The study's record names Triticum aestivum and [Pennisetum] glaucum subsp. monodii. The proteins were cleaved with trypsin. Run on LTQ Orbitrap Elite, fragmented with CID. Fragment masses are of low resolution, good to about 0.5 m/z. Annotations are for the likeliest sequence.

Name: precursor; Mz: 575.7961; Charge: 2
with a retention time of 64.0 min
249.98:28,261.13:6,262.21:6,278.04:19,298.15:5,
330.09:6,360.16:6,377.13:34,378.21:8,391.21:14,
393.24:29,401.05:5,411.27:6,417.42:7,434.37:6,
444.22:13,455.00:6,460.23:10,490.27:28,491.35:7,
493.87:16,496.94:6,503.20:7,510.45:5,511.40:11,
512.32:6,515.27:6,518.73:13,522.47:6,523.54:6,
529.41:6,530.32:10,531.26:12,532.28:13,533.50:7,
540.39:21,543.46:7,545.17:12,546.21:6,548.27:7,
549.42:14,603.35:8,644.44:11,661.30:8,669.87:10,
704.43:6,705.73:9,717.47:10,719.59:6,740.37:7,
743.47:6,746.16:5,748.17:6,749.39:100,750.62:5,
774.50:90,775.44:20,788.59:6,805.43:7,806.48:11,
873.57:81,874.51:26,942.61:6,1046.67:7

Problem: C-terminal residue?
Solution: R, arginine.

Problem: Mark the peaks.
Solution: 391.21 [y(3) +ESR]; 490.27 [y(4) +V]; 603.35 [y(5) +I]; 717.47 [y(6) +N]; 774.50 [y(7) +G]; 873.57 [y(8) +V]; 518.73 [y(9)++ +Y]; 278.04 [b(2) +NY]; 377.13 [b(3) +V]; 434.37 [b(4) +G]; 548.27 [b(5) +N]; 661.30 [b(6) +I]; 261.13 [b(2)-NH3]; 360.16 [b(3)-NH3]; 530.32 [b(5)-H2O]; 531.26 [b(5)-NH3]; 644.44 [b(6)-NH3]; 743.47 [b(7)-NH3]; 249.98 [a(2)]; 378.21 [b(3) 13C]; 491.35 [y(4) 13C]; 775.44 [y(7) 13C]; 874.51 [y(8) 13C]

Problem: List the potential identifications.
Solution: NYVGNIVESR - 0.99

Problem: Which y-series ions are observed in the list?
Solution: y3, y4, y5, y6, y7, y8 and y9.

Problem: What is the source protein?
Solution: Uncharacterized protein (LOC123086144, W5ET99, Triticum aestivum), residues 138 to 147 (shared; other genes: 2).

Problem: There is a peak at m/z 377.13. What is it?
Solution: The signal at m/z 377.13 is annotated b(3): the first 3 residues (NYV), charge 1+.

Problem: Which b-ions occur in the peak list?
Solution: b2, b3, b4, b5 and b6.